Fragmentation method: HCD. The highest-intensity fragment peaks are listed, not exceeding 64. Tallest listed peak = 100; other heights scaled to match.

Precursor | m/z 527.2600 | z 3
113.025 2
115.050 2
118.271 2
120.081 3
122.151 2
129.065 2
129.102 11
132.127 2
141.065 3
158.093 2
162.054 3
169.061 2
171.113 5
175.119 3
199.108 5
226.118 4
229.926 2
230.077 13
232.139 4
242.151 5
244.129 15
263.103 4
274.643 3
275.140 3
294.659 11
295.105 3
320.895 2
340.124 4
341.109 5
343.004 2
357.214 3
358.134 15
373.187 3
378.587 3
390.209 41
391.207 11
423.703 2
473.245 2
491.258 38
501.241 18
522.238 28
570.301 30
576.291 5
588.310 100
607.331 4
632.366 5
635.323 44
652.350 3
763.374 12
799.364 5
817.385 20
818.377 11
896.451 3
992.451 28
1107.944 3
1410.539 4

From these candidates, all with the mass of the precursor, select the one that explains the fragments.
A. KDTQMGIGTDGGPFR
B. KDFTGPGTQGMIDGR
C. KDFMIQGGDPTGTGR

Choose C, KDFMIQGGDPTGTGR. Matched ions (b and y): 2 for A, 4 for B and 12 for C.

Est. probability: 90%
Peak identities:
115.05,int(GG)
120.08,imm. F
158.09,y1-NH3+
171.11,int(PT-CO)
175.12,y1+
199.11,int(PT)
226.12,b2-H2O+
230.08,int(GGD)
232.14,y2+
242.15,int(IQ)
244.13,b2+
263.10,int(DF)
294.66,y6++
358.13,int(QGGD)
373.19,b3-H2O+
390.21,y4+
473.25,y5-H2O+
491.26,y5+
522.24,b4+
570.30,y6-H2O+
588.31,y6+
607.33,a5+
635.32,b5+
763.37,b6+
799.36,y9-H2O+
817.39,y9+
992.45,b9+